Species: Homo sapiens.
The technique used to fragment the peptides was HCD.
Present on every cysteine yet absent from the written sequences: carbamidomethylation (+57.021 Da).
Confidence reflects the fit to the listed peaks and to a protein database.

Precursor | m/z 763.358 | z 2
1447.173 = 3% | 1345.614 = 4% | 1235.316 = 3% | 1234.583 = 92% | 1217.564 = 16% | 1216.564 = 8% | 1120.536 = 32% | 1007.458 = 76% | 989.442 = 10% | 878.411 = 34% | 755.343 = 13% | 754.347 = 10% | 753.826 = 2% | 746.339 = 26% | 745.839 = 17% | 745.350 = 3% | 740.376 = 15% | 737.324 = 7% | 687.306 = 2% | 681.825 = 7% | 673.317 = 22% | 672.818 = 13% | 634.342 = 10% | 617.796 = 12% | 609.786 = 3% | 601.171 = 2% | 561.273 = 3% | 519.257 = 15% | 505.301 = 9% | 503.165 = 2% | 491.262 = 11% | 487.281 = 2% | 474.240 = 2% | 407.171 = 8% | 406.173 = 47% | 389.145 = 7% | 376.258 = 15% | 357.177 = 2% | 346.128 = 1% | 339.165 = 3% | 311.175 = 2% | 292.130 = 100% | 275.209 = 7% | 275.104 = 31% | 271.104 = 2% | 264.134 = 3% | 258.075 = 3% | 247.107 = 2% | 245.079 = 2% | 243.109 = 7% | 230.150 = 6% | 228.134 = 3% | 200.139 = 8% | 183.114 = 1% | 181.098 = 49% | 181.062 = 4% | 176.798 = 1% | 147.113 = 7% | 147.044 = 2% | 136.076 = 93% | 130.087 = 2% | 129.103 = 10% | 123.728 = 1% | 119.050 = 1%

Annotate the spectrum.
[(292.130, "b2"), (136.076, "imm. Y"), (1234.583, "y10"), (1007.458, "y8"), (406.173, "b3"), (878.411, "y7"), (1120.536, "y9"), (275.104, "b2-NH3"), (673.317, "y11-NH3++"), (1217.564, "y10-NH3"), (376.258, "y3"), (519.257, "b4"), (672.818, "y11-H2O++"), (617.796, "y10++"), (491.262, "a4"), (129.103, "y1-H2O"), (634.342, "y5"), (754.347, "p-H2O++"), (989.442, "y8-H2O"), (505.301, "y4"), (200.139, "int(NI-CO)"), (1216.564, "y10-H2O"), (275.209, "y2"), (147.113, "y1"), (389.145, "b3-NH3"), (243.109, "int(QN)"), (681.825, "y11++"), (230.150, "int(TK)"), (1345.614, "y11-NH3"), (228.134, "int(NI)"), (264.134, "a2"), (339.165, "int(NIE-H2O)"), (503.165, "int(EDEE)"), (357.177, "int(NIE)"), (130.087, "y1-NH3"), (245.079, "int(ED)")]

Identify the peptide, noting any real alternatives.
{"YQNIEDEEETKK": "almost certain"}

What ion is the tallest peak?
The peak at m/z 292.130 is b2: the first 2 residues (YQ), charge 1+.

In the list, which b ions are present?
b2, b3 and b4.